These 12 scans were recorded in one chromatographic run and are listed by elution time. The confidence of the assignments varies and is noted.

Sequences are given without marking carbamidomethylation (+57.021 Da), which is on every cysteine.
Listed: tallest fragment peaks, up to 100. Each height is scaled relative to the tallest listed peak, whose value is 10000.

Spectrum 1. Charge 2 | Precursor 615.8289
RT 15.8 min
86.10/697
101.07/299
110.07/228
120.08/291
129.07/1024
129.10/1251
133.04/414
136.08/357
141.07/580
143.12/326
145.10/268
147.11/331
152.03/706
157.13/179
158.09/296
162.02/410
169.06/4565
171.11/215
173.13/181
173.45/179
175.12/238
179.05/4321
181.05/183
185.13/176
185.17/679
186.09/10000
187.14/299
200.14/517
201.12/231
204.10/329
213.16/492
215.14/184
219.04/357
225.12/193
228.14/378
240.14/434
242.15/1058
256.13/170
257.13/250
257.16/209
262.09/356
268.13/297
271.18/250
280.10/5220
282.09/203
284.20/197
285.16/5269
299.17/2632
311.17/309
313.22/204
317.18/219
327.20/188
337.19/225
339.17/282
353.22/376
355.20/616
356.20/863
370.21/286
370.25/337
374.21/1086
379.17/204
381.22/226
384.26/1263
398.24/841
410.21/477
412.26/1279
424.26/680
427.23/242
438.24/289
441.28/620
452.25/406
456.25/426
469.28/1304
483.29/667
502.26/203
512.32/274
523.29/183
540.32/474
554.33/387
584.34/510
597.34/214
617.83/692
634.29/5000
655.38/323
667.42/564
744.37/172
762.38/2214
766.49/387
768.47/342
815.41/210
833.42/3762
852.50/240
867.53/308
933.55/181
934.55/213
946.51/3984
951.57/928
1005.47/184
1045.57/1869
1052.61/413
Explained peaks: 86.10 [imm. L/I]; 101.07 [imm. Q]; 133.04 [imm. C(cam)]; 157.13 [internal LA-CO]; 158.09 [a(2)]; 169.06 [b(2)-NH3]; 173.13 [internal TV-CO]; 179.05 [y(1)]; 185.13 [internal LA]; 185.17 [internal VL-CO]; 186.09 [b(2)]; 200.14 [internal AK]; 201.12 [internal TV]; 213.16 [internal VL]; 228.14 [internal QV]; 256.13 [internal PGT]; 257.16 [a(3)]; 262.09 [y(2)-H2O]; 268.13 [b(3)-NH3]; 280.10 [y(2)]; 284.20 [internal VLA]; 285.16 [b(3)]; 313.22 [internal LAK]; 355.20 [internal PGTV]; 370.25 [a(4)]; 379.17 [y(3)]; 381.22 [b(4)-NH3]; 398.24 [b(4)]; 412.26 [internal QVLA]; 441.28 [a(5)]; 452.25 [b(5)-NH3]; 456.25 [internal PGTVT]; 469.28 [b(5)]; 523.29 [y(10) 2+]; 634.29 [y(6)]; 744.37 [y(7)-H2O]; 762.38 [y(7)]; 815.41 [y(8)-H2O]; 833.42 [y(8)]; 852.50 [b(9)]; 933.55 [b(10)-H2O]; 934.55 [b(10)-NH3]; 946.51 [y(9)]; 951.57 [b(10)]; 1045.57 [y(10)]; 1052.61 [b(11)]
Proposed peptide: GQVLAKPGTVTC
Reliability: almost certain, 99%
Modified residues: only the fixed ones; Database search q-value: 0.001; Peptide ends: one end was not made by the enzyme

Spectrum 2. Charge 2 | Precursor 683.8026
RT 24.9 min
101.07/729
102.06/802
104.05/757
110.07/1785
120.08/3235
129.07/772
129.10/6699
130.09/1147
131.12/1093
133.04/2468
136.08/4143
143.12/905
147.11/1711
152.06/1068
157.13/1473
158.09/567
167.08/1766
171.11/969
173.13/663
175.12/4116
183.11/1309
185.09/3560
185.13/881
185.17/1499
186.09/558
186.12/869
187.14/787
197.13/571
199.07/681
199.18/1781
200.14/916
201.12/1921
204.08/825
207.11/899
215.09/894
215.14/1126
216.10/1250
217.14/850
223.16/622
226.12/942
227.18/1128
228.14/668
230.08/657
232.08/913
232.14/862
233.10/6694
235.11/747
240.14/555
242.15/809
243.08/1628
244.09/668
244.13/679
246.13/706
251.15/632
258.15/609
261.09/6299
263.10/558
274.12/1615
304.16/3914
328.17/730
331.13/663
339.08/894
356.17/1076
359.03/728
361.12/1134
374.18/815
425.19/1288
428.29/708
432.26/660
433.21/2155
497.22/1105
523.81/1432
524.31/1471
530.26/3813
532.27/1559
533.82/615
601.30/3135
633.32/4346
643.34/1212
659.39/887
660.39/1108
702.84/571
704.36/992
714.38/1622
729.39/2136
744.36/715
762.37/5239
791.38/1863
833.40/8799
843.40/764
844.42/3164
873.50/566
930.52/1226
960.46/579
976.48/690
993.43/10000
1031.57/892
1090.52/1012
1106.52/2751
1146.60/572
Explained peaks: nothing assigned
Proposed peptide: no confident match

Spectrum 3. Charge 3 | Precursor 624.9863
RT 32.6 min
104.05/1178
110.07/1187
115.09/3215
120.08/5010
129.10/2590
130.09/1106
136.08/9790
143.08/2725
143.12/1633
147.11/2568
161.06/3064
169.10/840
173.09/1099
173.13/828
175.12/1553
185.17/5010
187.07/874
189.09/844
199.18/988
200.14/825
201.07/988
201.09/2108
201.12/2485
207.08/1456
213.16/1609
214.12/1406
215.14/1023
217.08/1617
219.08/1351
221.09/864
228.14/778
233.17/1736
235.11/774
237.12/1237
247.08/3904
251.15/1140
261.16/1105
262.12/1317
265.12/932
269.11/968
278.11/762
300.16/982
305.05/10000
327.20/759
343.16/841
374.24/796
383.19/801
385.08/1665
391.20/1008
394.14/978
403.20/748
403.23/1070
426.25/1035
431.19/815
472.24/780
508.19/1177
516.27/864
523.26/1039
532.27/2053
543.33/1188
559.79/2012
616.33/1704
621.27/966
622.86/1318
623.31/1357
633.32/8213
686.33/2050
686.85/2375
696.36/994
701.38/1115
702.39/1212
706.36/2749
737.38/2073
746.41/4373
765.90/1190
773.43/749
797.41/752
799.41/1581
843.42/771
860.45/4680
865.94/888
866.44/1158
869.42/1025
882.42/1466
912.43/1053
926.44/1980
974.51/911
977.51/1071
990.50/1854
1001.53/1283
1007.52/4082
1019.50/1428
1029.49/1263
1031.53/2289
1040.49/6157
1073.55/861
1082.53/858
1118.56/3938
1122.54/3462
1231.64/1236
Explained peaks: 110.07 [imm. H]; 115.09 [a(2)]; 129.10 [y(1)-H2O]; 130.09 [y(1)-NH3]; 136.08 [imm. Y]; 143.08 [b(2)]; 147.11 [y(1)]; 214.12 [b(3)]; 300.16 [internal EGI]; 343.16 [b(4)]; 559.79 [y(12) 2+]; 616.33 [y(13) 2+]; 701.38 [y(15) 2+]; 737.38 [b(8)-H2O]; 765.90 [y(16) 2+]; 865.94 [y(18) 2+]; 866.44 [y(18) 2+ isotope]; 990.50 [y(10)]; 1118.56 [y(12)]; 1231.64 [y(13)]
Proposed peptide: AAAEEGIIAGGGSAYIHASK
Reliability: about even, 40%

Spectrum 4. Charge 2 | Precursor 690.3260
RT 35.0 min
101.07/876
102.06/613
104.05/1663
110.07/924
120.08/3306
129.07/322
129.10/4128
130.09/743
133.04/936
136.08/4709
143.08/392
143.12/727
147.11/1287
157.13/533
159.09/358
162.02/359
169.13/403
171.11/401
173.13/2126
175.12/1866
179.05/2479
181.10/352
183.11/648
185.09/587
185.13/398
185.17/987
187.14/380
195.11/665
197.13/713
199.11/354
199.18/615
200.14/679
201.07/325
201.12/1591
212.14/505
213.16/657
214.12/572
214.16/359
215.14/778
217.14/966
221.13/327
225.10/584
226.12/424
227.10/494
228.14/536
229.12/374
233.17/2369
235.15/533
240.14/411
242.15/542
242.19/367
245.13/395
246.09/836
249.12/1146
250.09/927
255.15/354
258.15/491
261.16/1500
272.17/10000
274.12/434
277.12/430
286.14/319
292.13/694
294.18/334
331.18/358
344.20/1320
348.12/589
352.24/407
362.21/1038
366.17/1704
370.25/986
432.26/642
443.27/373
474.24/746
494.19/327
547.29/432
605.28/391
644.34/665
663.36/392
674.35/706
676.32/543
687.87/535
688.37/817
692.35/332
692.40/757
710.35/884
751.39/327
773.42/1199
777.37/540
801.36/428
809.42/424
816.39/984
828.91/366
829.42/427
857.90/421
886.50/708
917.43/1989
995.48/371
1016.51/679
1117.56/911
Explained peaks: 101.07 [imm. Q]; 102.06 [imm. E]; 120.08 [imm. F]; 133.04 [imm. C(cam)]; 179.05 [y(1)]; 242.19 [b(2)]; 250.09 [y(2)]; 352.24 [b(3)-H2O]; 370.25 [b(3)]
Proposed peptide: KIQPICFENAC
Reliability: about even, 50%

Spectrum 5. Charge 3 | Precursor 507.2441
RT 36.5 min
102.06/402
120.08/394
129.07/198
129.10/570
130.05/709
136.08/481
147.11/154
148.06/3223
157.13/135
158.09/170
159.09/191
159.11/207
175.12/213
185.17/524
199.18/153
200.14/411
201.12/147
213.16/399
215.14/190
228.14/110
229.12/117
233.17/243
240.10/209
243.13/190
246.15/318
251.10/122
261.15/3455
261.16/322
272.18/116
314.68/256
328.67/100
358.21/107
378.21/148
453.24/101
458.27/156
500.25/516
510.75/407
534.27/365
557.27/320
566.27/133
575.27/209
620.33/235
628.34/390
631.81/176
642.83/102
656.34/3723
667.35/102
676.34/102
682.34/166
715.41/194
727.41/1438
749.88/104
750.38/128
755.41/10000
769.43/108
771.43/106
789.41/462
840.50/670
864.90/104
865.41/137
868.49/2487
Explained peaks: 102.06 [a(1)]; 120.08 [imm. F]; 158.09 [y(1)-NH3]; 159.09 [imm. W]; 175.12 [y(1)]; 240.10 [b(2)-H2O]; 453.24 [y(7) 2+]; 510.75 [y(8) 2+]; 534.27 [y(4)]; 566.27 [y(9)-H2O 2+]; 575.27 [y(9) 2+]; 631.81 [y(10) 2+]
Proposed peptide: EQLEN(+0.98)GWKPFDR
Reliability: highly likely, 90%
Modified residues: deamidation on N5; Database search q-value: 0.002

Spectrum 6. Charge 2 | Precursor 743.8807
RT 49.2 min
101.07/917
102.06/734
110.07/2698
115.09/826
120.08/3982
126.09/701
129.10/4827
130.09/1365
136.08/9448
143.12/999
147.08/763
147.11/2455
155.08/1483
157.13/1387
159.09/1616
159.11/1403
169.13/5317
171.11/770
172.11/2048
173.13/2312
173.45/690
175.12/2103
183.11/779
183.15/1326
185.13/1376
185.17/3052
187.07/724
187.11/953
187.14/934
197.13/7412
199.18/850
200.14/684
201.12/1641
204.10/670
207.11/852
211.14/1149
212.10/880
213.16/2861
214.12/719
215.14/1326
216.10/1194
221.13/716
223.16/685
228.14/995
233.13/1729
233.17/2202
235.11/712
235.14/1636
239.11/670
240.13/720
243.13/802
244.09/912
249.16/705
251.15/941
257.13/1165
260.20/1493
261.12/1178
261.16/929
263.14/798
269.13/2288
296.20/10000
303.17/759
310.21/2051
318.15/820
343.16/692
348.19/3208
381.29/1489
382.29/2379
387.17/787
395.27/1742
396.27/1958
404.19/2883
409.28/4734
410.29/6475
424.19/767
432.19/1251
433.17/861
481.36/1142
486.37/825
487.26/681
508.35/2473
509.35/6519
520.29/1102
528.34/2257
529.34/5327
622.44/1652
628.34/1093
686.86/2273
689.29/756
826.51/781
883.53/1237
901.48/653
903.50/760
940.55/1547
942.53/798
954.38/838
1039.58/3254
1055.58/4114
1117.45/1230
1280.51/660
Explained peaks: 129.10 [y(1)-H2O]; 130.09 [y(1)-NH3]; 136.08 [imm. Y]; 147.11 [y(1)]; 212.10 [b(3)]; 260.20 [y(2)]; 269.13 [b(4)]; 404.19 [a(5)]; 432.19 [b(5)]; 486.37 [y(4)]; 686.86 [y(14) 2+]; 826.51 [y(8)]; 883.53 [y(9)]; 940.55 [y(10)]; 1055.58 [y(11)]
Proposed peptide: GGPGYN(+0.98)GGPAGDLLLK
Reliability: almost certain, 99%
Modified residues: deamidation on N6; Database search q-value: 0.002

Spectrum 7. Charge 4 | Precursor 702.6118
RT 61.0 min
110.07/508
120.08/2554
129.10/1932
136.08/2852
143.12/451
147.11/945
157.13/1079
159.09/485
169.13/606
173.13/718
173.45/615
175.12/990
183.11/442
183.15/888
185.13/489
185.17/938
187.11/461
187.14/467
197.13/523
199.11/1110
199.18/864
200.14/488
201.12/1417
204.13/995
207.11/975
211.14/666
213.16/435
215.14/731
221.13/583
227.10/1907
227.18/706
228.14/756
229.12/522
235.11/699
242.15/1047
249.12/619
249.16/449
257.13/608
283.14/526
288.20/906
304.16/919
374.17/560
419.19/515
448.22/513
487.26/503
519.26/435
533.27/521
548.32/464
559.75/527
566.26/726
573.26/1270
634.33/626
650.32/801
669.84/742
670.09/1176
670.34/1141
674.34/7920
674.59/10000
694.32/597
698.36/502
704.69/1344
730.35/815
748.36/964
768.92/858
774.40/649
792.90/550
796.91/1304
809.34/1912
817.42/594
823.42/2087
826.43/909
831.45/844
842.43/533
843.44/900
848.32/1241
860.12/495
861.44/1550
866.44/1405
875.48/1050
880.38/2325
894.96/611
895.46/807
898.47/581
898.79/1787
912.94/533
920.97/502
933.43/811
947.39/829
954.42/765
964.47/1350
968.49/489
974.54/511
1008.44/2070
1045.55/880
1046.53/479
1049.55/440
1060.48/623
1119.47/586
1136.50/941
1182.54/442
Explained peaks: 110.07 [imm. H]; 120.08 [imm. F]; 129.10 [y(1)-H2O]; 147.11 [y(1)]; 183.15 [a(2)]; 187.11 [y(2)-NH3]; 204.13 [y(2)]; 211.14 [b(2)]; 674.34 [y(24) 4+]; 674.59 [y(24) 4+ isotope]; 698.36 [prec-NH3 4+]; 768.92 [y(14) 2+]; 774.40 [y(21) 3+]; 817.42 [y(15)-H2O 2+]; 823.42 [y(22) 3+]; 826.43 [y(15) 2+]; 866.44 [y(23) 3+]; 875.48 [y(8)]; 894.96 [y(16) 2+]; 895.46 [y(16) 2+ isotope]; 898.79 [y(24) 3+]; 968.49 [y(17) 2+]
Proposed peptide: IPEFSVQAFHN(+0.98)GKFETVTDKDVLGK
Reliability: highly likely, 95%
Modified residues: deamidation on N11; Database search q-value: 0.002

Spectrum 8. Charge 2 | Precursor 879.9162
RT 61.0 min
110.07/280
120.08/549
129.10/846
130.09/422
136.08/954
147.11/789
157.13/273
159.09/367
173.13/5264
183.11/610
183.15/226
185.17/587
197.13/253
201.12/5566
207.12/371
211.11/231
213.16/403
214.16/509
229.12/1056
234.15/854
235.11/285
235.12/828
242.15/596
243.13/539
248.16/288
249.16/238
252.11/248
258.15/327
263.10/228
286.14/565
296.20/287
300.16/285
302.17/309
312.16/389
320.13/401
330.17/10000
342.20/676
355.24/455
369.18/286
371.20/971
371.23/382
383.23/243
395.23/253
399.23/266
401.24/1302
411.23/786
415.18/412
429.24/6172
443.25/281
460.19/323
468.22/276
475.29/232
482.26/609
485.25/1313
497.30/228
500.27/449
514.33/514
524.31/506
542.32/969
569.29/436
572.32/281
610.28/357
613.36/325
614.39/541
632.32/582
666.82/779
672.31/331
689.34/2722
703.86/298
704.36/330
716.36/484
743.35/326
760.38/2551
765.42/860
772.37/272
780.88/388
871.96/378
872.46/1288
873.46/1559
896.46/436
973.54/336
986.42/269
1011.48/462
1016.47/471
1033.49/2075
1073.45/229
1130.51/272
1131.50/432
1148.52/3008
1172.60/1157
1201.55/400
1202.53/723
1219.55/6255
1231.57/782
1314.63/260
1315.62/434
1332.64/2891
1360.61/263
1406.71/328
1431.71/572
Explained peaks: 120.08 [imm. F]; 129.10 [y(1)-H2O]; 130.09 [y(1)-NH3]; 136.08 [imm. Y]; 147.11 [y(1)]; 201.12 [a(2)]; 211.11 [b(2)-H2O]; 229.12 [b(2)]; 248.16 [y(2)]; 258.15 [a(3)]; 286.14 [b(3)]; 371.23 [a(4)]; 395.23 [y(3)]; 399.23 [b(4)]; 482.26 [y(4)]; 569.29 [y(5)]; 765.42 [y(7)]; 896.46 [y(8)]; 1011.48 [y(9)]; 1231.57 [y(11)]; 1360.61 [y(12)]
Proposed peptide: IN(+0.98)GLEGYDMPVSSFTK
Reliability: almost certain, 98%
Modified residues: deamidation on N2; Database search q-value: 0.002

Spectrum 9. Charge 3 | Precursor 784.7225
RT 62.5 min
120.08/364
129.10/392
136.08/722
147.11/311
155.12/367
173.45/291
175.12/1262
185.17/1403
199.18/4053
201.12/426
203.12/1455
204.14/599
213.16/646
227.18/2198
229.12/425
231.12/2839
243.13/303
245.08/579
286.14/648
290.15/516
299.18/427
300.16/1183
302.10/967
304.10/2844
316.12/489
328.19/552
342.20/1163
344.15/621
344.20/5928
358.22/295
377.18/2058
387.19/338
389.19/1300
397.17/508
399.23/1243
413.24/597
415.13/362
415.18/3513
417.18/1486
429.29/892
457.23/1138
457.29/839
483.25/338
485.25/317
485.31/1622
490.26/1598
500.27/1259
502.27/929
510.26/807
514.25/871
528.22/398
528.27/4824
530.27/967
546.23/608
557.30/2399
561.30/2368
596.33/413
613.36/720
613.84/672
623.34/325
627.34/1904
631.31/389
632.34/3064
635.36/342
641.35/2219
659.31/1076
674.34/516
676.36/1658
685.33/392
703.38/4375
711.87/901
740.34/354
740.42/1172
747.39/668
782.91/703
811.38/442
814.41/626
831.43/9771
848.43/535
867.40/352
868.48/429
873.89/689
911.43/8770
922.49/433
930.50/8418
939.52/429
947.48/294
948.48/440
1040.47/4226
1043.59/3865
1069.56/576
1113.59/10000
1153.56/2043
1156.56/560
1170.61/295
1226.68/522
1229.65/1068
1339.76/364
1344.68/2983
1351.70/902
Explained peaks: 120.08 [imm. F]; 129.10 [y(1)-H2O]; 147.11 [y(1)]; 185.17 [a(2)]; 204.14 [y(2)]; 213.16 [b(2)]; 328.19 [b(3)]; 457.23 [b(4)]; 485.31 [y(5)]; 500.27 [a(5)]; 510.26 [b(5)-H2O]; 528.27 [b(5)]; 676.36 [y(13) 2+]; 711.87 [y(14) 2+]; 747.39 [y(15) 2+]; 782.91 [y(16) 2+]; 848.43 [y(17) 2+]; 948.48 [y(19) 2+]; 1351.70 [y(13)]
Proposed peptide: VLDEAEMAAAPFGDEHAIPAIGK
Reliability: highly likely, 90%
Modified residues: none; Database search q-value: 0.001; Peptide ends: one end was not made by the enzyme

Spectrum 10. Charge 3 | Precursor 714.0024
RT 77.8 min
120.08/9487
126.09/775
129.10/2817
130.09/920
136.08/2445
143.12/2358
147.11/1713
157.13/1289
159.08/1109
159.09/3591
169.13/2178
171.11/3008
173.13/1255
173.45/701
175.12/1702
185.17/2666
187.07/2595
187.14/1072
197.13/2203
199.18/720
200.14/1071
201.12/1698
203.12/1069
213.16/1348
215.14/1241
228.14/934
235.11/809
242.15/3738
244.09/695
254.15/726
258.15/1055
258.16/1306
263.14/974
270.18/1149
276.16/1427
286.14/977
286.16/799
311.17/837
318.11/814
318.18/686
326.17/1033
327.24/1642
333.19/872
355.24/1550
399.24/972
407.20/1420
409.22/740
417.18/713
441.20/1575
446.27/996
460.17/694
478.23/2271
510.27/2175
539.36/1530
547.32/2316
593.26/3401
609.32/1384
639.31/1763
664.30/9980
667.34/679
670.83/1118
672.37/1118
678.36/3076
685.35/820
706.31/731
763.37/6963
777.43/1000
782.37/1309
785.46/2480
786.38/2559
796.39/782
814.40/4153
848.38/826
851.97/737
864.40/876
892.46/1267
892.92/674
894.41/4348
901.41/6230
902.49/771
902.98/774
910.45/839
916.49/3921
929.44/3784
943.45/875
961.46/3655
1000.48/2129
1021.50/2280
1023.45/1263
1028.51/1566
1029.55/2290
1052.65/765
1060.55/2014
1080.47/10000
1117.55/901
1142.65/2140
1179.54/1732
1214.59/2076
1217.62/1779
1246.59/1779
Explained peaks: 129.10 [y(1)-H2O]; 130.09 [y(1)-NH3]; 143.12 [a(2)]; 147.11 [y(1)]; 171.11 [b(2)]; 242.15 [b(3)]; 244.09 [internal AGD]; 258.15 [y(2)-H2O]; 276.16 [y(2)]; 286.14 [internal EVG]; 318.11 [internal DAM]; 327.24 [a(4)]; 355.24 [b(4)]; 407.20 [y(3)]; 478.23 [y(4)]; 593.26 [y(5)]; 664.30 [y(6)]; 667.34 [b(8)-H2O]; 685.35 [b(8)]; 763.37 [y(7)]; 796.39 [b(9)-H2O]; 814.40 [b(9)]
Proposed peptide: VAAISAGDEEVGQM(+15.99)VADAMEK picked at isotope +3
Reliability: almost certain, 98%
Modified residues: oxidation on M14; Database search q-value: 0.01

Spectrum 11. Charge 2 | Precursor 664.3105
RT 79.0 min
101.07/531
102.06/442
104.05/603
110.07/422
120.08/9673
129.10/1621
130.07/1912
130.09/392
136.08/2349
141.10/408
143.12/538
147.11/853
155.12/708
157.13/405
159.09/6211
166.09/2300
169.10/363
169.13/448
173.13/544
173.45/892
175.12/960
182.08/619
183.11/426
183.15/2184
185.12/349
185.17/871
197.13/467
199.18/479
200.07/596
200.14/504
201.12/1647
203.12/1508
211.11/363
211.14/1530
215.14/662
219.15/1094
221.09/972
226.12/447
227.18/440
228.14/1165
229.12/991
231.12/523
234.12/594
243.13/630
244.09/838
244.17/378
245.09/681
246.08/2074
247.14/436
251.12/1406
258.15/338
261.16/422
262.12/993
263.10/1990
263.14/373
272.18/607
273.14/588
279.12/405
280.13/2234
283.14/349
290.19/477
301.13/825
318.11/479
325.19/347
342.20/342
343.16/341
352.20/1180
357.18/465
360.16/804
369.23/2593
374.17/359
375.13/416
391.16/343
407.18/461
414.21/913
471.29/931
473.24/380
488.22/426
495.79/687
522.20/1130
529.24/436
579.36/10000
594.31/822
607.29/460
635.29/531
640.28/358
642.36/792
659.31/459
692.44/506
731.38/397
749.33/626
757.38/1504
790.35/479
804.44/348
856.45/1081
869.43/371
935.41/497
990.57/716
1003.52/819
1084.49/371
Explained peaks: 101.07 [imm. Q]; 104.05 [imm. M]; 120.08 [imm. F]; 159.09 [imm. W]; 166.09 [y(1)]; 251.12 [a(2)]; 262.12 [y(2)-H2O]; 263.10 [y(2)-NH3]; 279.12 [b(2)]; 280.13 [y(2)]; 343.16 [internal DIN]; 357.18 [internal QDI]; 375.13 [internal MQD]; 407.18 [b(3)]; 414.21 [internal INW]; 488.22 [internal MQDI]; 522.20 [b(4)]; 529.24 [internal DINW]; 607.29 [a(5)]; 635.29 [b(5)]; 749.33 [b(6)]; 935.41 [b(7)]
Proposed peptide: FMQDINWINF
Reliability: highly likely, 95%
Modified residues: none; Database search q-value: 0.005; Peptide ends: one end was not made by the enzyme

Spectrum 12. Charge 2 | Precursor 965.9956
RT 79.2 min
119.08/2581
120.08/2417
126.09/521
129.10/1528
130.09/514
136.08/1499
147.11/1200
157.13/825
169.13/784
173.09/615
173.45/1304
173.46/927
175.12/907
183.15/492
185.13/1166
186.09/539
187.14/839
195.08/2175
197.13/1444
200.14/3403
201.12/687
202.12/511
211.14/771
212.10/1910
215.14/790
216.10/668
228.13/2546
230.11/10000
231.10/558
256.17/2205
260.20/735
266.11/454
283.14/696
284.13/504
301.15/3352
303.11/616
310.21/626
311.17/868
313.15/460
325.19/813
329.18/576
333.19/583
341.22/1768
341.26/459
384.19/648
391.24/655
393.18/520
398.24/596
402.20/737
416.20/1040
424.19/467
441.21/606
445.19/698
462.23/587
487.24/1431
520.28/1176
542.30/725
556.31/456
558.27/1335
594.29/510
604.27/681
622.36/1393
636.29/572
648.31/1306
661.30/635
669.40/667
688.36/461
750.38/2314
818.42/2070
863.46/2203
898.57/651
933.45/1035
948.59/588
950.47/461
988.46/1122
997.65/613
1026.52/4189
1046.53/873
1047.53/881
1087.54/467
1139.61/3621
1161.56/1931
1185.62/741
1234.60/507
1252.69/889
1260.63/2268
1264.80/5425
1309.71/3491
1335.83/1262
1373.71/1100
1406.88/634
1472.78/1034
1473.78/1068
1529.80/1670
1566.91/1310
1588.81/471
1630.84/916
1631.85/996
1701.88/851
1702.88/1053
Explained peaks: 129.10 [y(1)-H2O]; 130.09 [y(1)-NH3]; 136.08 [imm. Y]; 147.11 [y(1)]; 202.12 [a(2)]; 212.10 [b(2)-H2O]; 230.11 [b(2)]; 260.20 [y(2)]; 283.14 [b(3)-H2O]; 284.13 [b(3)-NH3]; 301.15 [b(3)]; 384.19 [b(4)-H2O]; 393.18 [internal ATGY]; 402.20 [b(4)]; 441.21 [b(5)-H2O]; 604.27 [b(6)-H2O]; 661.30 [b(7)-H2O]; 1139.61 [y(9)]; 1252.69 [y(10)]; 1309.71 [y(11)]; 1472.78 [y(12)]; 1473.78 [y(12) isotope]; 1529.80 [y(13)]; 1630.84 [y(14)]; 1631.85 [y(14) isotope]; 1701.88 [y(15)]; 1702.88 [y(15) isotope]
Proposed peptide: TQATGYGLVYILN(+0.98)EM(+15.99)LK
Reliability: highly likely, 90%
Modified residues: deamidation on N13 and oxidation on M15; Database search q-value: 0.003

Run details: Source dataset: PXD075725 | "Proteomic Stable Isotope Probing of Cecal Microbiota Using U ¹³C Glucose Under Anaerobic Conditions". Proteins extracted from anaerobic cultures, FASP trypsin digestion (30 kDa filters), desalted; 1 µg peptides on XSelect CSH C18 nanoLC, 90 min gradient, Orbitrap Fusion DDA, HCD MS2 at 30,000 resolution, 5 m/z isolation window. Sample conditions: organism: mouse cecal microbiota; treatment: 100% U-13C glucose labelling; medium: deoxygenated M9 medium with 0.3 g/L sodium thioglycolate; setting: anaerobic incubation. Digestion of the proteins employed trypsin. Fragmentation was carried out by HCD, with Orbitrap Fusion Lumos as the instrument.